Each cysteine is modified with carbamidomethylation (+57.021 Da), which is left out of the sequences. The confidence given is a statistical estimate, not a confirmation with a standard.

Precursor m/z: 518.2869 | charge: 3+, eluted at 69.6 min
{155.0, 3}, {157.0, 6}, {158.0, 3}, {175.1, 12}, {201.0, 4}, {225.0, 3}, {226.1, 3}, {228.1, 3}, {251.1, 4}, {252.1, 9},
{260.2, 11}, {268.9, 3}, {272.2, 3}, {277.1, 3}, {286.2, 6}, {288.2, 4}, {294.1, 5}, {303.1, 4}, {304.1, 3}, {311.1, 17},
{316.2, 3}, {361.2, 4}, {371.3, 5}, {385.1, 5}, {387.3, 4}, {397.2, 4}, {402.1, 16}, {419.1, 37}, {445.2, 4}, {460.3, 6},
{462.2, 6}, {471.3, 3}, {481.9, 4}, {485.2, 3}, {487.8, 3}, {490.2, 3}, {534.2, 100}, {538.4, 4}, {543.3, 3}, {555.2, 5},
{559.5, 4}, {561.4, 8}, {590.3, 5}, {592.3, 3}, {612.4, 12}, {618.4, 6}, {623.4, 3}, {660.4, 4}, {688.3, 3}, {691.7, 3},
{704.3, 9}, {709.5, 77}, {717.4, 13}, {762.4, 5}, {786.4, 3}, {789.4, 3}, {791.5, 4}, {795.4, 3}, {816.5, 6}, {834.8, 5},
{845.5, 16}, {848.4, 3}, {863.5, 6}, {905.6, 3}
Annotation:
175.1 y1 +R
303.1 y2 +Q
402.1 y3 +V
612.4 y5 +PL
709.5 y6 +P
481.9 y8^2+ +PR
419.1 b3 +RFD
534.2 b4 +D
688.3 b6 +GP
Proposed peptides: {"RFDDGPRPPLVQR": "99%"}
Mods: none | Formula: C68H109N23O19 | Intensity explained: 49% | Backbone bonds with an ion: 9 of 12 | Precursor neutral mass: 1551.839 Da | Order taken from the database: R1-D3, P9-L10

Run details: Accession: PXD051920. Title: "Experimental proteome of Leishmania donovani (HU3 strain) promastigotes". Sampled organism(s): Leishmania donovani. Deep proteome profiling of Leishmania donovani HU3 promastigotes used for proteogenomic re-annotation of the genome, including new protein-coding genes, N-terminal extensions and post-translational modifications. A single cultured sample was digested by different procedures (S-Trap or in-gel, trypsin or chymotrypsin) and analysed by LC-MS/MS; there are no experimental groups. Recorded for this sample: strain: HU3; material: promastigote cells; time: mid-logarithmic growth phase; medium: RPMI with 10% fetal bovine serum and hemin. The proteins had been digested by trypsin. Mass spectrometer: LTQ Orbitrap Velos. Fragment masses are of low resolution, good to about 0.5 m/z.